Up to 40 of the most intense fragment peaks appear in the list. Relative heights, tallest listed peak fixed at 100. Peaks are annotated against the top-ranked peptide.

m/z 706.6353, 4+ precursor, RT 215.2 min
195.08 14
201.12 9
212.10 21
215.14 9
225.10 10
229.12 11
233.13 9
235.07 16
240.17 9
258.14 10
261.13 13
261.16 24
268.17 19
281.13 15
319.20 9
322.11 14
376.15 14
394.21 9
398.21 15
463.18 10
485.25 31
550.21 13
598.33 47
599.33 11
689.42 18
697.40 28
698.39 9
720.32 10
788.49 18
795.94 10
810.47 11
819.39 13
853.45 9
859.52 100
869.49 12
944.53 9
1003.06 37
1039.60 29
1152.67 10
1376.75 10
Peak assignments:
261.16 → y2
398.21 → y3
485.25 → y4
598.33 → y5
697.40 → y6
810.47 → y7
1039.60 → y9
1152.67 → y10
1376.75 → y12
795.94 → y14 2+
869.49 → y15 2+
1003.06 → y18 2+
258.14 → b3
720.32 → b7
819.39 → b8
201.12 → internal-IS
215.14 → internal-TL
225.10 → internal-SH
229.12 → internal-LD
233.13 → internal-M[+15.9949]L-CO
235.07 → internal-SM[+15.9949]
261.13 → internal-M[+15.9949]L
268.17 → internal-PGL
322.11 → internal-SSM[+15.9949]
376.15 → internal-M[+15.9949]LD
463.18 → internal-SM[+15.9949]LD
Possible sequences:
- GISSM[+15.9949]LDVPGLFTLSHITQLVLSHNK, probability 0.99
Mods: oxidation on M5; Formula: C126H207N33O38S; Backbone bonds with an ion: 14 of 25; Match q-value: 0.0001; Observed mass: 2822.512 Da; Residues the ladder does not order: G1-S3, S4-D7, P9-L11, T13-L14, S15-H16, T18-Q19, N25-K26

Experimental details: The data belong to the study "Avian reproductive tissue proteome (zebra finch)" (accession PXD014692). Species of origin: Taeniopygia guttata. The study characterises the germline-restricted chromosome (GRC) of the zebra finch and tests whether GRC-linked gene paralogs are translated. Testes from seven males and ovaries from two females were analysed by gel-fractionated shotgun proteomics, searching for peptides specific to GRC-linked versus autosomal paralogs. Sample details: run type: fraction series; extract: RIPA buffer protein extract, SDS-PAGE in-gel tryptic digest. Proteins were subjected to digestion with trypsin. Data were collected with HCD fragmentation on Q Exactive.